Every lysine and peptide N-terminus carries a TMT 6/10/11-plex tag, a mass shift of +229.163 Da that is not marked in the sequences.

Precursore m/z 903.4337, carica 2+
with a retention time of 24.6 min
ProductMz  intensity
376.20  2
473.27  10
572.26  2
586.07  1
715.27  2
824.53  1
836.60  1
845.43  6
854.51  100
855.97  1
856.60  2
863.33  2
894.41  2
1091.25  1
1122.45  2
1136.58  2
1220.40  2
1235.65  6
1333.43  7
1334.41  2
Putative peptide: SEGS[+79.9663]EYEEIPK
Match confidence: 0.45
Next best: S[+79.9663]EGSEYEEIPK, probability 0.35; SEGS[+79.9663]EYEELPK, probability 0.15
Measured neutral mass: 1804.853 Da
What each peak is (top candidate): precursor-98(2+) (854.51); y2 (473.27); b9 (1333.43); b9-98 (1235.65); precursor-18(2+) (894.41); b8 (1220.40); b4-98 (572.26); y7 (1136.58); y1 (376.20); b8-98 (1122.45); b9+i (1334.41); b7 (1091.25)

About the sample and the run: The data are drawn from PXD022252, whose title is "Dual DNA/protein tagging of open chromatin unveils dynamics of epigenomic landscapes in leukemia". This one is from Homo sapiens. Experimental condition: material: nuclear lysate; extract: streptavidin enrichment of biotin-tagged chromatin proteins. Digest: trypsin. Tandem mass spectra were obtained on LTQ Orbitrap by means of CID fragmentation. Low-resolution MS/MS; allow 0.5 m/z on fragment masses.